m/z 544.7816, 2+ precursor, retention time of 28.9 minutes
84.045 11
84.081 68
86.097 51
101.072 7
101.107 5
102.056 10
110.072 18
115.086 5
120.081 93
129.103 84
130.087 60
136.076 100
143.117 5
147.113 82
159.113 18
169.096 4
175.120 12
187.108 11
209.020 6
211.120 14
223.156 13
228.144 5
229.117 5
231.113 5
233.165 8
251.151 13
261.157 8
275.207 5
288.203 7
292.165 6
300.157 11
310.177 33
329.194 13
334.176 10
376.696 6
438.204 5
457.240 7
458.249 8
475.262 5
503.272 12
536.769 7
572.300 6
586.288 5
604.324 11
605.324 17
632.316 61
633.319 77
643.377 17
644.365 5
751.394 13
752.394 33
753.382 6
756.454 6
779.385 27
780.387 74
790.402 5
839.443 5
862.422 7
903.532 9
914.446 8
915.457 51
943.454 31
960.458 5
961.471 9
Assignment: ARFQEFYK
Posterior probability: 99%
PTMs: none
Precursor error: +3.3 ppm
Explained intensity: 53%
Backbone bonds with an ion: 5 of 7
Observed mass: 1087.549 Da
Ion assignments: 147.113 (y1+) | 310.177 (y2+) | 457.240 (y3+) | 586.288 (y4+) | 228.144 (b2+) | 503.272 (b4+) | 632.316 (b5+) | 779.385 (b6+) | 129.103 (y1-H2O+) | 130.087 (y1-NH3+) | 292.165 (y2-H2O+) | 211.120 (b2-NH3+) | 604.324 (a5+) | 751.394 (a6+) | 84.045 (E-H2O immonium) | 84.081 (K-NH3 immonium) | 101.072 (Q immonium) | 101.107 (K immonium) | 102.056 (E immonium) | 120.081 (F immonium) | 136.076 (Y immonium)

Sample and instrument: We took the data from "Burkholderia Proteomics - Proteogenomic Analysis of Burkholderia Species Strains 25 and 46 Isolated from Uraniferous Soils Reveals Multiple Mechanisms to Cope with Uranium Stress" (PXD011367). This sample is of Burkholderia sp. H5.7(2011) origin. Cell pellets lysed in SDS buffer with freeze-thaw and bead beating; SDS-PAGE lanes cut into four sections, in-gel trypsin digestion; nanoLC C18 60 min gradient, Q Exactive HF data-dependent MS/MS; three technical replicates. Sample conditions: strain: SRS-46; genome: SAMN08567954; material: cells; treatment: uranyl nitrate; dose: 1000 µM uranium; time: 1 day; medium: 4 M medium with 0.04% yeast extract. The digest was prepared with trypsin.